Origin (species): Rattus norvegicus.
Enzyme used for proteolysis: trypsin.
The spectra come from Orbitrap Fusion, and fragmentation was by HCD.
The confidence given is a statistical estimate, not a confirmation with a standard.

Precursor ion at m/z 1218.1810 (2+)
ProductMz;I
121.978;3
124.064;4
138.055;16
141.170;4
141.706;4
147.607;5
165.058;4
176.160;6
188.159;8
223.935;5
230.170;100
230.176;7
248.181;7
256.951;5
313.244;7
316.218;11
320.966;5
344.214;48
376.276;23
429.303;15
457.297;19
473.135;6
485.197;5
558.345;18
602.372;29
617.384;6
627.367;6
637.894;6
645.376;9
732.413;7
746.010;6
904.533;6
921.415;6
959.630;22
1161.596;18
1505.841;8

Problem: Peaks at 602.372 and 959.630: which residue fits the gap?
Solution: The distance between the peaks is 357.258, which fits the residue mass of lysine (K) with a TMT 6/10/11-plex tag, 357.258.

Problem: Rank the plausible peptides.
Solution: [TMT6plex]-NLTSSSLNDISDK[TMT6plex]PEK[TMT6plex]
P(correct): 99%
Not ruled out: nothing close

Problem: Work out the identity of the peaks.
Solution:
230.170 → intact tag
316.218 → a1+
344.214 → b1+
376.276 → y1+
429.303 → a2+
457.297 → b2+
558.345 → b3+
602.372 → y3+
617.384 → a4+
627.367 → b4-H2O+
645.376 → b4+
732.413 → b5+
959.630 → y4+
1161.596 → b9+

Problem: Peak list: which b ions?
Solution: b1, b2, b3, b4, b5 and b9.

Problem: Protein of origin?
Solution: Electrogenic sodium bicarbonate cotransporter 1 (Slc4a4, Q9JI66), residues 252 to 267.

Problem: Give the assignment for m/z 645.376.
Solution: The peak at m/z 645.376 is assigned to b4+, which represents the first 4 residues (NLTS), charge 1+.

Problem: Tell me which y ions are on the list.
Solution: y1, y3 and y4.